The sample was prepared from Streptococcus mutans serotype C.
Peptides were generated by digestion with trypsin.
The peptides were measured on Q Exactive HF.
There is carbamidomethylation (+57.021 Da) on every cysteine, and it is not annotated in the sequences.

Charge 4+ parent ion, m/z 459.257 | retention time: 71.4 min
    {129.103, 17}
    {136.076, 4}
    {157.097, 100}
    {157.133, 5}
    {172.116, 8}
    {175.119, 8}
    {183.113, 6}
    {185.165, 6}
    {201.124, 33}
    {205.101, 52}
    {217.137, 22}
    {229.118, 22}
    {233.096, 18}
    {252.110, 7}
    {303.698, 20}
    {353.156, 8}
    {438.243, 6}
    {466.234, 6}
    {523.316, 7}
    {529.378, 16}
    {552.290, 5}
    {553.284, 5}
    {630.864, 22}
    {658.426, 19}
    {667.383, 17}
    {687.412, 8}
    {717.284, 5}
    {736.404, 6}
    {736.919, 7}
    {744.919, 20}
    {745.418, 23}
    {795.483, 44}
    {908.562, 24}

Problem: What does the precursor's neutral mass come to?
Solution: 1832.999 Da, found by subtracting 1.00728 from the m/z and multiplying the difference by 4.

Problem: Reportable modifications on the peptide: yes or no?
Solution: No, none to report.

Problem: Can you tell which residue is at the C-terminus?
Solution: Residue: lysine (K).

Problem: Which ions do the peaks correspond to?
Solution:
mz,ion
529.378,y4
658.426,y5
795.483,y6
908.562,y7
523.316,y8²⁺
630.864,y10²⁺
687.412,y11²⁺
744.919,y12²⁺
233.096,b2
129.103,y1-H2O
736.404,y12-NH3²⁺
205.101,a2
201.124,int LD-CO
229.118,int LD
252.110,int NH
353.156,int TNH
745.418,y12²⁺ isotope

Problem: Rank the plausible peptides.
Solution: TMLDLTNHIHELLRK
Match probability: 99%

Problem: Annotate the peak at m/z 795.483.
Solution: mz=795.483; ion=y6; description=the last 6 residues (HELLRK), charge 1+

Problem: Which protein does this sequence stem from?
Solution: Phosphoenolpyruvate carboxylase (ppc, Q8DV10), residues 146 to 160.